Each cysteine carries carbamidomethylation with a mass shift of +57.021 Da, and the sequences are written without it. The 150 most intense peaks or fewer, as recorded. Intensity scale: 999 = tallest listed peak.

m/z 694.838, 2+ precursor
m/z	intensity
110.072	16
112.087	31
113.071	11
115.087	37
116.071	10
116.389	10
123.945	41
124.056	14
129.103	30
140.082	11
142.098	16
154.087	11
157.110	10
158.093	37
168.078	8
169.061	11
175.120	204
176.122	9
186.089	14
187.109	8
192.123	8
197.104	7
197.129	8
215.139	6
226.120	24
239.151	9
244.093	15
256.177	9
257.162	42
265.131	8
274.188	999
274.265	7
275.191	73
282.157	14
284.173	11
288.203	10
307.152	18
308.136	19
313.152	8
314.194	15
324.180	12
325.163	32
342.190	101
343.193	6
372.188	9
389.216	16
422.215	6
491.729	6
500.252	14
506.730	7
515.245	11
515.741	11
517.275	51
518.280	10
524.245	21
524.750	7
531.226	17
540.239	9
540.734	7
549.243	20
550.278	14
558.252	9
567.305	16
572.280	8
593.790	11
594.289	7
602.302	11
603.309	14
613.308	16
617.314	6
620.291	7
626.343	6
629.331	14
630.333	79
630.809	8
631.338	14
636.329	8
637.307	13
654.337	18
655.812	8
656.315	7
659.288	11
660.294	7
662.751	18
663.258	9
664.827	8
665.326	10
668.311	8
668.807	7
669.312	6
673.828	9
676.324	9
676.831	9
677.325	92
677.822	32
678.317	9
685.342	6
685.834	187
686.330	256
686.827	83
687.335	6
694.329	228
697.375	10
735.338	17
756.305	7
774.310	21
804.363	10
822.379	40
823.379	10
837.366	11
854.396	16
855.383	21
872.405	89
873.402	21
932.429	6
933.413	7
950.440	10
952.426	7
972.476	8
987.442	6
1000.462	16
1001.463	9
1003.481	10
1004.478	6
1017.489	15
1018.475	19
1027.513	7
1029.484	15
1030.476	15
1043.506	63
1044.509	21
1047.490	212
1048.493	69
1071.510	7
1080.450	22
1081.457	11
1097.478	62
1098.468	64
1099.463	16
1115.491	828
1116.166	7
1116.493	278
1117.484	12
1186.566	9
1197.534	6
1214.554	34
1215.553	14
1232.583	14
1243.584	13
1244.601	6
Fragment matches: 175.120 -> y1 +R, 274.188 -> y2 +V, 389.216 -> y3 +D, 517.275 -> y4 +Q, 735.338 -> y5 +W(+31.99), 822.379 -> y6 +S, 950.440 -> y7 +Q, 1047.490 -> y8 +P, 524.245 -> y8^2+, 602.302 -> y9^2+ +R, 630.809 -> y10^2+ +G, 186.089 -> b2 +QG, 342.190 -> b3 +R, 567.305 -> b5 +PQ, 654.337 -> b6 +S, 872.405 -> b7 +W(+31.99), 1000.462 -> b8 +Q, 1115.491 -> b9 +D, 558.252 -> b9^2+, 1214.554 -> b10 +V, 157.110 -> y1-H2O, 256.177 -> y2-H2O, 257.162 -> y2-NH3, 372.188 -> y3-NH3, 500.252 -> y4-NH3, 804.363 -> y6-H2O, 932.429 -> y7-H2O, 933.413 -> y7-NH3, 1029.484 -> y8-H2O, 515.245 -> y8-H2O^2+, 515.741 -> y8-NH3^2+, 1186.566 -> y9-NH3, 593.790 -> y9-NH3^2+, 1243.584 -> y10-NH3, 168.078 -> b2-H2O, 169.061 -> b2-NH3, 324.180 -> b3-H2O, 325.163 -> b3-NH3, 422.215 -> b4-NH3, 550.278 -> b5-NH3, 636.329 -> b6-H2O, 637.307 -> b6-NH3, 854.396 -> b7-H2O, 855.383 -> b7-NH3, 491.729 -> b8-H2O^2+, 1097.478 -> b9-H2O, 1098.468 -> b9-NH3, 549.243 -> b9-H2O^2+, 1197.534 -> b10-NH3, 158.093 -> a2, 314.194 -> a3, 626.343 -> a6, 685.834 -> parent-H2O^2+, 686.330 -> parent-NH3^2+, 226.120 -> internal PQ, 244.093 -> internal QD, 313.152 -> internal PQS, 774.310 -> internal PQSW(+31.99)QD, 112.087 -> imm. R-NH3, 176.122 -> y1 iso1, 275.191 -> y2 iso1, 343.193 -> b3 iso1, 518.280 -> y4 iso1, 524.750 -> y8^2+ iso1, 594.289 -> y9-NH3^2+ iso1, 686.827 -> parent-NH3^2+ iso1, 687.335 -> parent-NH3^2+ iso2, 823.379 -> y6 iso1, 873.402 -> b7 iso1, 1001.463 -> b8 iso1, 1048.493 -> y8 iso1, 1099.463 -> b9-NH3 iso1, 1116.493 -> b9 iso1, 1215.553 -> b10 iso1
Interpretation: QGRPQSW(+31.99)QDVR (confidence 90%)
Elemental formula: C57H89N21O20
Monoisotopic mass: 1387.6593 Da
Explained intensity: 77%
Backbone bonds with an ion: 10 of 10
Protein: Laminin subunit beta-3 (LAMB3, Q13751)
Protein's organism: Homo sapiens
Measured neutral mass: 1387.661 Da
Stretches of unproven order: none

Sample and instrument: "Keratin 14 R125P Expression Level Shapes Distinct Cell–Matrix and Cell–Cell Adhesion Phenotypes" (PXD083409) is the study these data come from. Sample source (organism): Homo sapiens. Sample conditions: material: integrin adhesion complexes from keratinocytes; time: 72 h culture; extract: DTBP-crosslinked integrin adhesion complex isolation, in-gel trypsin digestion. The digestion used trypsin. Instrument of acquisition: Q Exactive HF.